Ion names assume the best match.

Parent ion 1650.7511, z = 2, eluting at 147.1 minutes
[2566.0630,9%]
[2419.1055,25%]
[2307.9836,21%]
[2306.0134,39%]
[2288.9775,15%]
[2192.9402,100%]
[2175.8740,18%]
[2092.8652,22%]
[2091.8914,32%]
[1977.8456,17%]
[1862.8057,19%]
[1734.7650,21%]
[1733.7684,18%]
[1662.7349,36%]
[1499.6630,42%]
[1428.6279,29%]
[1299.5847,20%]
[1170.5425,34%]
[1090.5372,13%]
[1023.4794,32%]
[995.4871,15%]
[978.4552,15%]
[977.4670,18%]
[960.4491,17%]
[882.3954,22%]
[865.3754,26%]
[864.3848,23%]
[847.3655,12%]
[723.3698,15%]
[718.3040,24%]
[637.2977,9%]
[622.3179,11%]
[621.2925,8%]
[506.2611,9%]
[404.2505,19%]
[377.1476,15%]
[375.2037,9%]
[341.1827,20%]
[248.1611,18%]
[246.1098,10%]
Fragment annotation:
y19: 2192.9402
y13: 1499.6630
y20: 2306.0134
y14: 1662.7349
y10: 1170.5425
y9: 1023.4794
y18: 2091.8914
y12: 1428.6279
b8-NH3: 865.3754
y21: 2419.1055
b7-NH3: 718.3040
b8-H2O: 864.3848
b8: 882.3954
y15 isotope: 1734.7650
y11: 1299.5847
b4-H2O: 341.1827
y4: 404.2505
y16: 1862.8057
y15: 1733.7684
y19-NH3: 2175.8740
b9-H2O: 977.4670
y2: 248.1611
y17: 1977.8456
y20-NH3: 2288.9775
int. FDN: 377.1476
y6: 723.3698
b9: 995.4871
b9-NH3: 978.4552
y5: 622.3179
b3: 246.1098
int. NFL: 375.2037
b5: 506.2611
b6: 621.2925
Best match: SGTIFDNFLITNDEAYAEEFGNETW(+31.99)GVTK (0.90)
PTMs: dioxidation on W25
Formula: C147H210N34O53
Explained intensity: 88%
Bond coverage: 20 of 28
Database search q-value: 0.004
Source protein: Calreticulin (Calr, P14211)
Taxon: Mus musculus
Observed mass: 3299.488 Da
Order not shown by the fragments: S1-T3, I4-F5, N7-F8, G21-E23, G26-V27, T28-K29

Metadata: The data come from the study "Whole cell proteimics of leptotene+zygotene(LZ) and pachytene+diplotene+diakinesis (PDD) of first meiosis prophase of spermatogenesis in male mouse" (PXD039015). Taxon: Mus musculus. The proteins were cleaved with trypsin. The spectra come from Q Exactive Plus, and fragmentation was by HCD.